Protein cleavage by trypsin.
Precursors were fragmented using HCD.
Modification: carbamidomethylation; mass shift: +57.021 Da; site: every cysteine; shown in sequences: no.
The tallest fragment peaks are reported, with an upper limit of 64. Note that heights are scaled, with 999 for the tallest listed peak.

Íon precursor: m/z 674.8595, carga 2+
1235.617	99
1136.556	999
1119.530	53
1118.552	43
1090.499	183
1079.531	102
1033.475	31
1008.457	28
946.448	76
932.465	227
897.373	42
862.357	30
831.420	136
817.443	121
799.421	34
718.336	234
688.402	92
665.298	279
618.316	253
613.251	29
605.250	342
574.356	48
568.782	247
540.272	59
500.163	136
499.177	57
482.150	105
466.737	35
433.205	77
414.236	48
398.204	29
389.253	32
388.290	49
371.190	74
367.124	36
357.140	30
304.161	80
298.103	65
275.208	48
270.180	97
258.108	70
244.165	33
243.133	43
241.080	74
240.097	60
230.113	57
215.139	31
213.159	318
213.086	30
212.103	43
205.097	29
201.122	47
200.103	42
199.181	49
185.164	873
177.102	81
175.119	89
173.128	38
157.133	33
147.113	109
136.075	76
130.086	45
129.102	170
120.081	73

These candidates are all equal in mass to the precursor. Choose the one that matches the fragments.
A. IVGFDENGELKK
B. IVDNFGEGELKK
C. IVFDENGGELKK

The answer is IVGFDENGELKK, option A. The counts of b and y ions that match are 16 for A, 9 for B and 10 for C.

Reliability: confident
Peak identities: 120.081 is imm(F); 129.102 is y1-H2O; 130.086 is y1-NH3; 147.113 is y1; 177.102 is int. GF-CO; 185.164 is a2; 205.097 is int. GF; 213.159 is b2; 215.139 is int. EL-CO; 243.133 is int. EL; 270.180 is b3; 275.208 is y2; 388.290 is y3; 466.737 is y8++; 540.272 is y9++; 568.782 is y10++; 574.356 is y5; 618.316 is y11++; 688.402 is y6; 799.421 is y7-H2O; 817.443 is y7; 932.465 is y8; 1079.531 is y9; 1118.552 is y10-H2O; 1119.530 is y10-NH3; 1136.556 is y10; 1235.617 is y11